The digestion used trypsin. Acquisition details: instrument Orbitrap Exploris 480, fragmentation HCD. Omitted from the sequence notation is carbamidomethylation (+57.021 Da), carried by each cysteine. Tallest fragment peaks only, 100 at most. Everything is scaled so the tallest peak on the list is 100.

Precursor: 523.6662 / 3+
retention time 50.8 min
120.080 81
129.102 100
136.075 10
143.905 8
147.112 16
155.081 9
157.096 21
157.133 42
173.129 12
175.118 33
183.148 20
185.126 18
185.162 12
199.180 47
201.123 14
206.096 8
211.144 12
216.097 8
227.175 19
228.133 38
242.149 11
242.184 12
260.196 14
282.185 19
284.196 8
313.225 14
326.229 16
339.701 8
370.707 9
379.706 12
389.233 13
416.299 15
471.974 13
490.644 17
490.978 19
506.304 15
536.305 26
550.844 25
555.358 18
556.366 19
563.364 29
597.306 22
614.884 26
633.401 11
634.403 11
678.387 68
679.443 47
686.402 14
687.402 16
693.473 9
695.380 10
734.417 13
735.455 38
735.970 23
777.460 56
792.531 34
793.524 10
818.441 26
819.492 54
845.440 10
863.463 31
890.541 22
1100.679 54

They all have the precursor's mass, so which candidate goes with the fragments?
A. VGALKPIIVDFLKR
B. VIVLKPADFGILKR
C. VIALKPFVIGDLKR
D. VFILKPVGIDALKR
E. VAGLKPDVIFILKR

Answer: A, VGALKPIIVDFLKR. The counts of b and y ions that match are 17 for A, 3 for B, 4 for C, 3 for D and 7 for E.

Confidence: 99%
Assigned peaks:
175.118 → y1
416.299 → y3
563.364 → y4
282.185 → y4^2+
678.387 → y5
339.701 → y5^2+
777.460 → y6
389.233 → y6^2+
890.541 → y7
1100.679 → y9
550.844 → y9^2+
614.884 → y10^2+
735.455 → y13^2+
490.644 → y13^3+
157.096 → b2
228.133 → b3
679.443 → b7
792.531 → b8
129.102 → a2
157.133 → internal-AL-CO
183.148 → internal-PI-CO
185.126 → internal-AL
199.180 → internal-II-CO
211.144 → internal-PI
227.175 → internal-II
242.149 → internal-GAL
242.184 → internal-LK
120.080 → imm(F)
490.978 → y13^3+ iso1